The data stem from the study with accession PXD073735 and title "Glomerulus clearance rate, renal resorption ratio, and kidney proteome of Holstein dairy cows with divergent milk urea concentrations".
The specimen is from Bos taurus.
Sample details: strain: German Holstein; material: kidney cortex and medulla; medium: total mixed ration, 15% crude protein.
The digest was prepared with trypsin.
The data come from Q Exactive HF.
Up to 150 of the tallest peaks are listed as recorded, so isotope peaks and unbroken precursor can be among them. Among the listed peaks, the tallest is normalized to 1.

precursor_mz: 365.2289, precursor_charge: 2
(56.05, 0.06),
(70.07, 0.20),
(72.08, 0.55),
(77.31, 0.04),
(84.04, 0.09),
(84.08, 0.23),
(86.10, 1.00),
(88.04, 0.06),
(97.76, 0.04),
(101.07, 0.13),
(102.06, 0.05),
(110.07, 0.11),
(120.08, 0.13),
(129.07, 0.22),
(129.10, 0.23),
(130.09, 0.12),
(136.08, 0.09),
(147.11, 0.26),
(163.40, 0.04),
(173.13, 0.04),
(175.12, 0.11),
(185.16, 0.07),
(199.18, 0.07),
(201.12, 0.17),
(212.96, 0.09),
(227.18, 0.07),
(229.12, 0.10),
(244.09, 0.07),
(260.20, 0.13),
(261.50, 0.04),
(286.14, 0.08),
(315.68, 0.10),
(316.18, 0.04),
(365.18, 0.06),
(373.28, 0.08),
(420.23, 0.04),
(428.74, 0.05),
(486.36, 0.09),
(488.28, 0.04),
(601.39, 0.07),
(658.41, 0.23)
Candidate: AGDLLLK, confident, 99%
Formula: C33H60N8O10
Calculated mass: 728.4432 Da
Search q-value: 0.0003
Protein match: Ubiquitin carboxyl-terminal hydrolase 24 (USP24, E1BND0)
Position in protein: 2296-2302
Neutral mass: 728.443 Da
Order not shown by the fragments: none
Ions assigned: 84.08 imm K-NH3 | 86.10 imm L/I | 88.04 imm D | 101.07 a2 | 129.07 b2 | 129.10 y1-H2O | 130.09 y1-NH3 | 147.11 y1 | 199.18 LL-CO internal | 201.12 DL-CO internal | 227.18 LL internal | 229.12 DL internal | 244.09 b3 | 260.20 y2 | 286.14 GDL internal | 373.28 y3 | 486.36 y4 | 601.39 y5 | 658.41 y6